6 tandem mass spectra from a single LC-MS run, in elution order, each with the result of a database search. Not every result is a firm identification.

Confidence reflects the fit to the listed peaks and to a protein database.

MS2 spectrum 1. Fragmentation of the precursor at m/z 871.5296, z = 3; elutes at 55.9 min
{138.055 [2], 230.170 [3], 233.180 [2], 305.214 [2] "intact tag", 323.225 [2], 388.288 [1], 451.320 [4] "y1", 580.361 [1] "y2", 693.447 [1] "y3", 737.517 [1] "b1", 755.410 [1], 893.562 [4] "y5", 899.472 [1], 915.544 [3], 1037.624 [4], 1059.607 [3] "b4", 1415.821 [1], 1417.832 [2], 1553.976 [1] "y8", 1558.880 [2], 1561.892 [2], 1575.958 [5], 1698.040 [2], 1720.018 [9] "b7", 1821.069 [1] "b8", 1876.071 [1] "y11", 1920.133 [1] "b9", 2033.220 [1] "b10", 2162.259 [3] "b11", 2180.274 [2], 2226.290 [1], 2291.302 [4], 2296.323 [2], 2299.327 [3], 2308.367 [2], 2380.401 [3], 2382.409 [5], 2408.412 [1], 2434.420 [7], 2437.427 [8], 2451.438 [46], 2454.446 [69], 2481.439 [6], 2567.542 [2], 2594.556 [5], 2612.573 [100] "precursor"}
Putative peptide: (+304.21)-K(+304.21)ANDK(+304.21)LDTVLEK(+304.21), carrying a sodium ion in place of a proton (+21.982 Da) at an undetermined site (0.40); something else (0.60)
Measured neutral mass: 2611.567 Da

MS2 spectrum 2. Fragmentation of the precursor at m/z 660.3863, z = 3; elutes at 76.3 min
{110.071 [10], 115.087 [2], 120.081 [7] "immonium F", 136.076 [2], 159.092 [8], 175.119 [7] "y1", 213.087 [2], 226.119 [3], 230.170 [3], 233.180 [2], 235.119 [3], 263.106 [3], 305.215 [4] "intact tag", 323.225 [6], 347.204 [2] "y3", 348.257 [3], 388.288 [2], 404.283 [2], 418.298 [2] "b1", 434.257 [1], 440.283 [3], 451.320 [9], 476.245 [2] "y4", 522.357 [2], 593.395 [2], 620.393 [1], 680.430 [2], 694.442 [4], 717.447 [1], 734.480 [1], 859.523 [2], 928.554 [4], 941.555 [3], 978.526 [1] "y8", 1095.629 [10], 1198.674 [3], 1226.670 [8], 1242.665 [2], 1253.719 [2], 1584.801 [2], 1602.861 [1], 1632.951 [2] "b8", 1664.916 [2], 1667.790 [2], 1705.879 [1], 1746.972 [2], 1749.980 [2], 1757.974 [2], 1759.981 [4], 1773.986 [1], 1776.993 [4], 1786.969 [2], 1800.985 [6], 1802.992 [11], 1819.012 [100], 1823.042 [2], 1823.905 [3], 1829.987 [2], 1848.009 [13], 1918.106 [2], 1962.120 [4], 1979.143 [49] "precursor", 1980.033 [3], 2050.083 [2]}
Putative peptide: (+304.21)-LK(+304.21)ELIFEETAR, carrying a sodium ion in place of a proton (+21.982 Da) at an undetermined site (0.40); something else (0.60)
Measured neutral mass: 1978.137 Da

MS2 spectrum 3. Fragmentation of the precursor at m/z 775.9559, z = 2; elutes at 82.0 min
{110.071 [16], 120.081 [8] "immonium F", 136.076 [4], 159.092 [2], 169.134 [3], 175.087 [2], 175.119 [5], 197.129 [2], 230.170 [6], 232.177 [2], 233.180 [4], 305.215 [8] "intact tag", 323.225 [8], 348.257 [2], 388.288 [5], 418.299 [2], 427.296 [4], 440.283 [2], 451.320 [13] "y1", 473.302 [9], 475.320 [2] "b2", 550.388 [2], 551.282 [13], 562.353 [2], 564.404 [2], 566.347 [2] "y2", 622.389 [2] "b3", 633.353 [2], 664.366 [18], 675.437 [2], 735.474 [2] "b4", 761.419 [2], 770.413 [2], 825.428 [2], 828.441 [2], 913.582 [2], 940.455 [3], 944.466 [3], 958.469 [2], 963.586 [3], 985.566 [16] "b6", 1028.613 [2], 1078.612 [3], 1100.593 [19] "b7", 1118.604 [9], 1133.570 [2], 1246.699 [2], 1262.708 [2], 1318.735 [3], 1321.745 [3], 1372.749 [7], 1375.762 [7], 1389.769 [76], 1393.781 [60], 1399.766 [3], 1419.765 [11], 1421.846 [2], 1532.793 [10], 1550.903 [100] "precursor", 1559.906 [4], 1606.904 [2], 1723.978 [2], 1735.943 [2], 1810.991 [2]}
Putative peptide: (+304.21)-GLFIIDDK(+304.21) and a sodium ion in place of a proton (+21.982 Da), position not fixed by the fragments (0.20); (+304.21)-GLFLIDDK(+304.21) with a sodium ion in place of a proton (+21.982 Da) (unlocalised) (0.20); something else (0.60)
Measured neutral mass: 1549.897 Da

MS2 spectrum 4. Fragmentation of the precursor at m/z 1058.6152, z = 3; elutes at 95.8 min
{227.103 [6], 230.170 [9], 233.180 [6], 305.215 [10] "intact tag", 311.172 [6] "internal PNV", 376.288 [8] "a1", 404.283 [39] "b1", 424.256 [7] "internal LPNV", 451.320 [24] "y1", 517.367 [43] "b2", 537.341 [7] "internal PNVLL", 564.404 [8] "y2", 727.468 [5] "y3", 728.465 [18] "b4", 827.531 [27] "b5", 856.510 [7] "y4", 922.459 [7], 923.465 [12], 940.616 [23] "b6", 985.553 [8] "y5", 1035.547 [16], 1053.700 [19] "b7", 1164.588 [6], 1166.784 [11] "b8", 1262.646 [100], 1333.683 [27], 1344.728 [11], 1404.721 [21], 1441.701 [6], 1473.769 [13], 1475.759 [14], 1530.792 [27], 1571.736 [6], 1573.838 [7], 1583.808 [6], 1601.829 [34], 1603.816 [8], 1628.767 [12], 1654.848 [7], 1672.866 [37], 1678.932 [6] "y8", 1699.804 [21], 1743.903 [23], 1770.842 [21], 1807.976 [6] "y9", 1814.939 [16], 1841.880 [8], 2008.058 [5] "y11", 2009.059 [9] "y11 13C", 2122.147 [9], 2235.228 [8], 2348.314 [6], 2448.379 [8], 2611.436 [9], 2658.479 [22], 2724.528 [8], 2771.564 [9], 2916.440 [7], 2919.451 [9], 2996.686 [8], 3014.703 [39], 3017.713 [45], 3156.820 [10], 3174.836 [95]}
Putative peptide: (+304.21)-VLPNVLLIAEEC(+57.02)TK(+304.21)EEYIK(+304.21) (0.99)
PTMs: a TMTpro tag on the N-terminus, carbamidomethylation on C12, a TMTpro tag on K14 and a TMTpro tag on K19 | Backbone bonds with an ion: 14 of 18 | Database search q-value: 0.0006 | Measured neutral mass: 3172.824 Da

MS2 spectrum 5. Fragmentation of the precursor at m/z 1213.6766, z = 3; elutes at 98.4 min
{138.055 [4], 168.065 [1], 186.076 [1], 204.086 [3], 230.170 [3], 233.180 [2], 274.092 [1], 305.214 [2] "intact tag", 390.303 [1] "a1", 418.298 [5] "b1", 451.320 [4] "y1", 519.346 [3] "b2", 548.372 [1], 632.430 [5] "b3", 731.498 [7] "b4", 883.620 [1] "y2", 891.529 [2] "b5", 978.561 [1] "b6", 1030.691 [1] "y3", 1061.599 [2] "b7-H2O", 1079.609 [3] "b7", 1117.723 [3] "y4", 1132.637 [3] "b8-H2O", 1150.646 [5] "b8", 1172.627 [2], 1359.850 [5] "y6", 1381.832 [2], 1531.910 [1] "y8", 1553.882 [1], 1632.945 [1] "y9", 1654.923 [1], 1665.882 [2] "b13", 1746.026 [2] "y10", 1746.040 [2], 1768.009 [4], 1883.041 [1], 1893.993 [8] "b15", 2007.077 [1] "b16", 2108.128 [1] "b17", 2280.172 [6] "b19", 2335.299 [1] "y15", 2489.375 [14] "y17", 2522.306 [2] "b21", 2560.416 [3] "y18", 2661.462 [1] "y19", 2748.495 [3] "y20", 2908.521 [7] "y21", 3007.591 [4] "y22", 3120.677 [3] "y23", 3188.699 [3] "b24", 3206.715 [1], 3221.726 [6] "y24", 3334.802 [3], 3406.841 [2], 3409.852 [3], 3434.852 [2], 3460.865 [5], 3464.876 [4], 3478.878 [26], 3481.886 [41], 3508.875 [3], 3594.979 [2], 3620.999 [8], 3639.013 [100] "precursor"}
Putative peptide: (+304.21)-LTLVC(+57.02)STAPGPLELDLTGDLESFK(+304.21)K(+304.21) with a sodium ion in place of a proton (+21.982 Da) (unlocalised) (0.90)
Measured neutral mass: 3638.008 Da

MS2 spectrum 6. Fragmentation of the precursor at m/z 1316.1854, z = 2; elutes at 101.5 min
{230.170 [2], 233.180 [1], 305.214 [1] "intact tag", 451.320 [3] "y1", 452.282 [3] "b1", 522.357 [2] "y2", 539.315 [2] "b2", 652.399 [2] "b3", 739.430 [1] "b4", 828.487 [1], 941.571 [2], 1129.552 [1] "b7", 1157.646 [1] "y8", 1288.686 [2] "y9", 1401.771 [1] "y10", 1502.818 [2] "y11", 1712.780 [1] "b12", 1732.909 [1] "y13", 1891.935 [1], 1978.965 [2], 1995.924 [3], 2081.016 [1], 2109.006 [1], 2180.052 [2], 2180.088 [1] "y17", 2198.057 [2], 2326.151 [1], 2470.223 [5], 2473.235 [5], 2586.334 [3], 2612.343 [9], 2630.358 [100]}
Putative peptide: (+304.21)-FSLSC(+57.02)TETLMSELGNIAK(+304.21) and a sodium ion in place of a proton (+21.982 Da), position not fixed by the fragments (0.40); something else (0.60)
Measured neutral mass: 2630.356 Da

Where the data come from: The sample was prepared from Rattus norvegicus. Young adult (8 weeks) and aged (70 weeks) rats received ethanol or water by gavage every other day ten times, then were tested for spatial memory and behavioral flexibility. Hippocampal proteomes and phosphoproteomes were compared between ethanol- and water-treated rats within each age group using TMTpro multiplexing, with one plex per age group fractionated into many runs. Recorded for this sample: material: hippocampus; time: aged (70 weeks old at start); tmt mix: ethanol gavage and water gavage rats; fraction: 11. The proteins underwent trypsin digestion. MS used: Q Exactive HF.